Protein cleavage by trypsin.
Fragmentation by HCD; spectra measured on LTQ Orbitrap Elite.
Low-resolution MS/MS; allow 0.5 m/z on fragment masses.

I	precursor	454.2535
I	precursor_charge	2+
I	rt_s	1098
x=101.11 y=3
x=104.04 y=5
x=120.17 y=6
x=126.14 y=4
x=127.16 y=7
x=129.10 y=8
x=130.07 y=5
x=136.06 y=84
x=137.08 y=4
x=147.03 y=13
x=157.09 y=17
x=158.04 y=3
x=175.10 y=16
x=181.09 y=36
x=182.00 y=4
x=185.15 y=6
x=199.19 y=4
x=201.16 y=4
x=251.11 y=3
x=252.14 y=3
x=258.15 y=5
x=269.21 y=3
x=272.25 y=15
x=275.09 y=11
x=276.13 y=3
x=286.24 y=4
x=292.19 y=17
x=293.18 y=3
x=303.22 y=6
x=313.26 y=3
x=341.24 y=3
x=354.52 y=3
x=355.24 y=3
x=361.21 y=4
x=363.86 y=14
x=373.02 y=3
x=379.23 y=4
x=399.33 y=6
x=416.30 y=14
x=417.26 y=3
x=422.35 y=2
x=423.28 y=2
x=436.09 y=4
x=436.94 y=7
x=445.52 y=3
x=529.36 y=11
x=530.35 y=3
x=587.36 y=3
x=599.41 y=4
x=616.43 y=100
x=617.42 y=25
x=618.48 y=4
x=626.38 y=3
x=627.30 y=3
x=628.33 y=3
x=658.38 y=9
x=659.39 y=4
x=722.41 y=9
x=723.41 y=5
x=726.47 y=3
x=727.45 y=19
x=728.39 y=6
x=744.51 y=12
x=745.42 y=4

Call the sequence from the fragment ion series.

The precursor, m/z 454.2535 with charge state 2+, has neutral mass 906.492 Da.

From the C-terminus, the y series, with water plus one proton (19.018) as its origin:
y1 175.10: +156.08 = R
y2 303.22: +128.12 = K/Q
y3 416.30: +113.08 = L/I
y4 529.36: +113.06 = L/I
y5 616.43: +87.07 = S
y6 744.51: +128.08 = K/Q
Last y ion to MH+: 162.99 = Y

b ladder from the N-terminus, baseline proton = 1.007:
b2 292.19: +291.18 = a gap that could be K/Q + Y
b3 379.23: +87.04 = S

The matched peptide reads YQSILQR and has a calculated mass of 906.492 Da. Note that the steps do not separate L from I or K from Q.

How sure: high
Assignments: 616.43 -> y5 | 617.42 -> y5 isotope | 727.45 -> y6-NH3 | 292.19 -> b2 | 157.09 -> y1-H2O | 175.10 -> y1 | 416.30 -> y3 | 363.86 -> y6-H2O++ | 744.51 -> y6 | 275.09 -> b2-NH3 | 529.36 -> y4 | 303.22 -> y2 | 728.39 -> y6-NH3 isotope | 361.21 -> b3-H2O | 379.23 -> b3 | 745.42 -> y6 isotope | 599.41 -> y5-NH3 | 530.35 -> y4 isotope | 726.47 -> y6-H2O | 417.26 -> y3 isotope | 587.36 -> b5-H2O